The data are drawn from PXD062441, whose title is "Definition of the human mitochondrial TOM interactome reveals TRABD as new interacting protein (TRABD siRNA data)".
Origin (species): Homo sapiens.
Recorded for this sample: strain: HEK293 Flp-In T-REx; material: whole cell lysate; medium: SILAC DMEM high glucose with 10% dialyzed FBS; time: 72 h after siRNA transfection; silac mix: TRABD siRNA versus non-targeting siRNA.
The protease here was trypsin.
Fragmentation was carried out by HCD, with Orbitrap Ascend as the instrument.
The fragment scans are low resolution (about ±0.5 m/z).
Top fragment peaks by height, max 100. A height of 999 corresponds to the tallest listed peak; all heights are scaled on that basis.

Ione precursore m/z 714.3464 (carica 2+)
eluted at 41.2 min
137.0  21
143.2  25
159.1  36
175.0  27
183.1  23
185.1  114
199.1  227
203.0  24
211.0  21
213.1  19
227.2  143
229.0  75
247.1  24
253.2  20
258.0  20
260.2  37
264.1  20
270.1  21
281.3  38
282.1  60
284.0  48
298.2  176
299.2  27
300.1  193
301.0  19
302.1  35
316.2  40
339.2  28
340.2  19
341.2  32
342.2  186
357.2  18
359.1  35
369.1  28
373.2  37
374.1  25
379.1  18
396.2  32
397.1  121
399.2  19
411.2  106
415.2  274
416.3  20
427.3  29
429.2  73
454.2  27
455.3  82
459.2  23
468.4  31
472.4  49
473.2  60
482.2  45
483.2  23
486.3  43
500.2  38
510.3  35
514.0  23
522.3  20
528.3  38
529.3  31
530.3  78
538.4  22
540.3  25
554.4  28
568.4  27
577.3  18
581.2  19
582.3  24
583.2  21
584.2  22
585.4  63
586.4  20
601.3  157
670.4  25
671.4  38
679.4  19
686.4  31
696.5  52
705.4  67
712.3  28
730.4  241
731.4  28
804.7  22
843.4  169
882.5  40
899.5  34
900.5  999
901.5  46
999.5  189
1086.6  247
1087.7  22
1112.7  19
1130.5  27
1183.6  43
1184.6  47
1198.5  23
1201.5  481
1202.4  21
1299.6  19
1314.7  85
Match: ILDSVGIEADDDR[Label:13C(6)15N(4)]
Chance of being right: 99%
Other possibilities: none
Molecular formula: C52[13C]6H96N12[15N]4O25
Mass error: -2.3 ppm
Matched intensity: 68%
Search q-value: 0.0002
Species: Homo sapiens
Assigned peaks: y1 at 185.1, a2 at 199.1, b2 at 227.2, y2 at 300.1, b3 at 342.2, y3-H2O at 397.1, b4-H2O at 411.2, y3 at 415.2, y3 iso1 at 416.3, b4 at 429.2, b5-H2O at 510.3, b5 at 528.3, y4 at 530.3, y5-NH3 at 584.2, b6 at 585.4, b6 iso1 at 586.4, y5 at 601.3, a7 at 670.4, precursor-H2O²⁺ at 705.4, y6-H2O at 712.3, y6 at 730.4, y6 iso1 at 731.4, y7 at 843.4, y8-H2O at 882.5, y8 at 900.5, y8 iso1 at 901.5, y9 at 999.5, y10 at 1086.6, y10 iso1 at 1087.7, y11-H2O at 1183.6, y11 at 1201.5, y11 iso1 at 1202.4, y12 at 1314.7